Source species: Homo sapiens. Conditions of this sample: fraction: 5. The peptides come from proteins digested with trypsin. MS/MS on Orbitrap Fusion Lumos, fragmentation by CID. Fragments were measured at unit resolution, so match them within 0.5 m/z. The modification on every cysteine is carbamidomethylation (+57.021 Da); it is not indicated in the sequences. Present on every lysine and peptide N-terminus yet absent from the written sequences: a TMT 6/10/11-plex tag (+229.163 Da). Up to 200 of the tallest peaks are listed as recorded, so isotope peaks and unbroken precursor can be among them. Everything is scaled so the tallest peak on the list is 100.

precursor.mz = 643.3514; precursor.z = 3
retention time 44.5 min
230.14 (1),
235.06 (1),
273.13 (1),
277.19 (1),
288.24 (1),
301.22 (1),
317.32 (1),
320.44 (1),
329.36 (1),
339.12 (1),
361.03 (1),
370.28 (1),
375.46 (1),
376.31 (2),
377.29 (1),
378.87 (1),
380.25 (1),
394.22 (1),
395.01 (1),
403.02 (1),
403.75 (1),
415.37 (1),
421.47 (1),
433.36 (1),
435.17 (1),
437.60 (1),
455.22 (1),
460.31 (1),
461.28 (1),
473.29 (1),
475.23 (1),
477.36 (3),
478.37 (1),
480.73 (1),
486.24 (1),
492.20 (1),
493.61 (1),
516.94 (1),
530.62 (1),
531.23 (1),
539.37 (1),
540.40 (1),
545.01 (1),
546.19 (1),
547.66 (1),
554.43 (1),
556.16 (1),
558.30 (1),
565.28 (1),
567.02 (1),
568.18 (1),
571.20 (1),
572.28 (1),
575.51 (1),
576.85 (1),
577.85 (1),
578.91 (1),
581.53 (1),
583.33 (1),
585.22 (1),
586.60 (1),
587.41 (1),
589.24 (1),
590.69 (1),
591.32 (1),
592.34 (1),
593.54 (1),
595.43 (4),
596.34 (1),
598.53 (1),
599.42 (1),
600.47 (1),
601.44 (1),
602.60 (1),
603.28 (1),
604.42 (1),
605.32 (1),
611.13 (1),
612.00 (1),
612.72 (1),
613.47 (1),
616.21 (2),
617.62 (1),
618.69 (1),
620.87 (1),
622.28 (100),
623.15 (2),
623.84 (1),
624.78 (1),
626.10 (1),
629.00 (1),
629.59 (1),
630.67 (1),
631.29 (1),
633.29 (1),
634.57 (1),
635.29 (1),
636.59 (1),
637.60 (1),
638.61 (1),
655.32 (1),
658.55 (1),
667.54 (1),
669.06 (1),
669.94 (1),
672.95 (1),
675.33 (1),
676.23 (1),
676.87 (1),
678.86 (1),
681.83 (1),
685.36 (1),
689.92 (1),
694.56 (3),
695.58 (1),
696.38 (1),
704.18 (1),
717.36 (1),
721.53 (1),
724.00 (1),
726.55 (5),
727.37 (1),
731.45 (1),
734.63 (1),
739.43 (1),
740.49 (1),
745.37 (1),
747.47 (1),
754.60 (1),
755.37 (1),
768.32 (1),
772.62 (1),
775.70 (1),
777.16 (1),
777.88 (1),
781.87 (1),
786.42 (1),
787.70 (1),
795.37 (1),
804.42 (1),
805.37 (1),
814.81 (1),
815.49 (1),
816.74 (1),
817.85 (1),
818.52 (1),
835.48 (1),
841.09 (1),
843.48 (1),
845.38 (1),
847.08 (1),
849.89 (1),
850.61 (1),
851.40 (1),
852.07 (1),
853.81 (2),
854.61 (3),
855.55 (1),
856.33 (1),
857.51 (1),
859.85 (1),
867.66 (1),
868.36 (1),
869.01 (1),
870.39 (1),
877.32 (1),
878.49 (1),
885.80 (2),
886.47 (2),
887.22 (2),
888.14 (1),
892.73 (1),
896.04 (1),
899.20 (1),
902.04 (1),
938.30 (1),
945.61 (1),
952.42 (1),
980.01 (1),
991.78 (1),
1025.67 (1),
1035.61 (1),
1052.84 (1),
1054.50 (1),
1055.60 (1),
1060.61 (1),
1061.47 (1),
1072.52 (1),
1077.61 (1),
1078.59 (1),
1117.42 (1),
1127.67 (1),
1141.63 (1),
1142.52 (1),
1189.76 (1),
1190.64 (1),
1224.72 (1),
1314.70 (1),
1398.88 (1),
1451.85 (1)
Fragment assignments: 477.36 -> y2 +TK, 595.43 -> b6++, 726.55 -> b8++ +M[Oxidation]D, 478.37 -> y2 isotope
Best match: AKESWEM[Oxidation]DTK
Assignment confidence: 90%
Competing matches: nothing close
Matched intensity: 7%
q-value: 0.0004
From protein: Peptidyl-prolyl cis-trans isomerase FKBP5 (FKBP5, Q13451)
Neutral mass: 1927.032 Da